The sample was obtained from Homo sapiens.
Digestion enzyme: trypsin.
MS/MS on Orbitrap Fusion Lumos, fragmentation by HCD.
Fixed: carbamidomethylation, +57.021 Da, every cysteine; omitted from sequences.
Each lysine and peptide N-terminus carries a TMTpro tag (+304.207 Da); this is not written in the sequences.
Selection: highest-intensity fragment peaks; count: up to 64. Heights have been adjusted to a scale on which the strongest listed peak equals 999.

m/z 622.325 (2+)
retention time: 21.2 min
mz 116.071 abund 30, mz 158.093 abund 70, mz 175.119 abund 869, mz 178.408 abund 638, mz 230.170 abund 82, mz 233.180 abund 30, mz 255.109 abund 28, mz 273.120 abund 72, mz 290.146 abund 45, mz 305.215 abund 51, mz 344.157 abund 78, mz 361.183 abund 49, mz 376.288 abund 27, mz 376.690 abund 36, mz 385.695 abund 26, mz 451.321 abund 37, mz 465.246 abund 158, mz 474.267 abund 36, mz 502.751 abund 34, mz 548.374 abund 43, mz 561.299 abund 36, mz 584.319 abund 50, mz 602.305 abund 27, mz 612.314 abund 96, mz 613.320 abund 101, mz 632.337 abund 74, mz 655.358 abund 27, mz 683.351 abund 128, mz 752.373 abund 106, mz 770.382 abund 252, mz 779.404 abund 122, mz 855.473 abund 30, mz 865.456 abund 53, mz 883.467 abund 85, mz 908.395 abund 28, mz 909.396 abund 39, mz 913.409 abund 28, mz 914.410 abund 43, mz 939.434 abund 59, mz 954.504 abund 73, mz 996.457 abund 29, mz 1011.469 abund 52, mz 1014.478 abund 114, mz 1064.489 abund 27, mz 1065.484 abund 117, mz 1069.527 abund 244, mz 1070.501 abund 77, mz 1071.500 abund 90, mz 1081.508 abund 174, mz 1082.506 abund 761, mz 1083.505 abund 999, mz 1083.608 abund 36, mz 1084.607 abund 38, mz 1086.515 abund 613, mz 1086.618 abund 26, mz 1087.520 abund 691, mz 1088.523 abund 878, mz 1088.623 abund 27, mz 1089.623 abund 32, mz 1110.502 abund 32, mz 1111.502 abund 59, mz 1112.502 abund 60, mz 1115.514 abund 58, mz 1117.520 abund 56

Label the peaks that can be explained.
y1-NH3 at 158.093, y1 at 175.119, y2-NH3 at 273.120, y2 at 290.146, whole tag at 305.215, y3-NH3 at 344.157, y3 at 361.183, b1 at 465.246, y4 at 474.267, y5 at 561.299, a2 at 584.319, b2 at 612.314, prec-H2O++ at 613.320, y6 at 632.337, a3 at 655.358, b3 at 683.351, b4-H2O at 752.373, b4 at 770.382, y7 at 779.404, a5 at 855.473, b5-H2O at 865.456, b5 at 883.467, b6 at 954.504, b7 at 1069.527

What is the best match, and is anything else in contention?
CFASLADR
ID confidence: 0.99
Other candidates: none

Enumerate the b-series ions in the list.
b1, b2, b3, b4, b5, b6 and b7.

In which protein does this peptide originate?
E3 ubiquitin-protein ligase HECTD1 (HECTD1, Q9ULT8), residues 209 to 216.